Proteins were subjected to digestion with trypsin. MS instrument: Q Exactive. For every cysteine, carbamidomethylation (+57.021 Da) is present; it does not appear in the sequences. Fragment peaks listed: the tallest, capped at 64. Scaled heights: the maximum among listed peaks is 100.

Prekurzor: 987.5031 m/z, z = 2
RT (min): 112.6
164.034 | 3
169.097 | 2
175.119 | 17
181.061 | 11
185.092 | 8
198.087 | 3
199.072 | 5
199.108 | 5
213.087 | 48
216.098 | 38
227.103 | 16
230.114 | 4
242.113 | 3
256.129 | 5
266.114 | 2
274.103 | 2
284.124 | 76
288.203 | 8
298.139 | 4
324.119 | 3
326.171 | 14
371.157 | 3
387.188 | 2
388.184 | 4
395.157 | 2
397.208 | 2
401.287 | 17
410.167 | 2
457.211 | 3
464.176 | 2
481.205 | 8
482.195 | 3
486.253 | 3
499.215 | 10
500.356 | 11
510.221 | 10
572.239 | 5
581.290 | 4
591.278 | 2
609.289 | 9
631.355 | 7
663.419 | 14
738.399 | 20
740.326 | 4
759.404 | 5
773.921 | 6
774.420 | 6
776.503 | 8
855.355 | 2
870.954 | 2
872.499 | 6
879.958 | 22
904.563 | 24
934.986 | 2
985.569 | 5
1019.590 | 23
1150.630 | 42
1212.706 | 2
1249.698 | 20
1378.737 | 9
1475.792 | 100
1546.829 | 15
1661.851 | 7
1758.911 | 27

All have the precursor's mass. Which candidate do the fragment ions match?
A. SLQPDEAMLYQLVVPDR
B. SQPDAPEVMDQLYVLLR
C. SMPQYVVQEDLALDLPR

Option B: SQPDAPEVMDQLYVLLR.

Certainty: 99%
Peak assignments:
169.097 → AP internal
175.119 → y1
185.092 → PD-CO internal
198.087 → b2-H2O
199.072 → b2-NH3
199.108 → PE-CO internal
213.087 → PD internal
216.098 → b2
227.103 → PE internal
284.124 → PDA internal
288.203 → y2
298.139 → APE internal
326.171 → PEV internal
397.208 → APEV internal
401.287 → y3
410.167 → b4-H2O
457.211 → PEVM internal
481.205 → b5-H2O
499.215 → b5
500.356 → y4
510.221 → PDAPE internal
572.239 → PEVMD internal
609.289 → PDAPEV internal
663.419 → y5
738.399 → y12²⁺
773.921 → y13²⁺
774.420 → y13²⁺ M+1
776.503 → y6
870.954 → y15-H2O²⁺
879.958 → y15²⁺
904.563 → y7
934.986 → y16-H2O²⁺
1019.590 → y8
1150.630 → y9
1249.698 → y10
1378.737 → y11
1475.792 → y12
1546.829 → y13
1661.851 → y14
1758.911 → y15